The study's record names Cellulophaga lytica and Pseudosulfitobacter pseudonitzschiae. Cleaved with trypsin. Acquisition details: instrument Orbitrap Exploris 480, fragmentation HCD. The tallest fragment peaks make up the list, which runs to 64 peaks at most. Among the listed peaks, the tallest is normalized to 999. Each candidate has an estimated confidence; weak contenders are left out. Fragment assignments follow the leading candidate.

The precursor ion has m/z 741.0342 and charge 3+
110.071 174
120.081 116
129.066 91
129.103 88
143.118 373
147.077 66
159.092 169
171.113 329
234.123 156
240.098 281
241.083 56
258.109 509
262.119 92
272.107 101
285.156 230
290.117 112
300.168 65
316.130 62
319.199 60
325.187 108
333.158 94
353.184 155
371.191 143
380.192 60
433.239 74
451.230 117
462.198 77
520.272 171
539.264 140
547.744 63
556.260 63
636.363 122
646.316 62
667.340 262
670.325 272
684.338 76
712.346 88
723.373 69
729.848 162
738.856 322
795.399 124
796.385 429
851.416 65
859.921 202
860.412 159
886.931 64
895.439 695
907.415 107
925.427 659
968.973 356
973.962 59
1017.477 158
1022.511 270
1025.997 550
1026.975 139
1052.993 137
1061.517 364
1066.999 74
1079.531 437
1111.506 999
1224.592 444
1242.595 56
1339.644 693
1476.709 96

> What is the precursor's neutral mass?
2220.081 Da, calculated as (m/z − 1.00728) × 3.

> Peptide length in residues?
The peptide is 18 residues long.

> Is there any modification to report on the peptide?
Nope.

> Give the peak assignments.
895.439: y14²⁺ | 1339.644: y10 | 1025.997: y16²⁺ | 1224.592: y9-H2O | 143.118: a2 | 1061.517: y17²⁺ | 968.973: y15²⁺ | 171.113: b2 | 738.856: y11²⁺ | 670.325: y10²⁺ | 285.156: b3 | 859.921: y13²⁺ | 110.071: H immonium | 159.092: W immonium | 729.848: y11-H2O²⁺ | 1017.477: y16-NH3²⁺ | 234.123: NF-CO internal | 539.264: y8-H2O²⁺ | 1052.993: y17-NH3²⁺ | 795.399: y12²⁺ | 636.363: y4 | 451.230: AEIH internal | 120.081: F immonium | 1476.709: y11 | 333.158: ANF internal | 262.119: NF internal | 129.103: y1-H2O | 462.198: NFAE internal | 886.931: y14-NH3²⁺ | 646.316: y15³⁺ | 380.192: EIH internal | 1242.595: y9

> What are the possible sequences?
* VANFAEIHPFENTDRWFK (almost certain, 99%)
Likely co-fragmented peptide: EQIWEEFSNATK, 2+, precursor 741.35. Ions: 258.109: b2 | 319.199: y3 | 371.191: b3 | 433.239: y4 | 520.272: y5 | 667.340: y6 | 796.385: y7 | 925.427: y8 | 1111.506: y9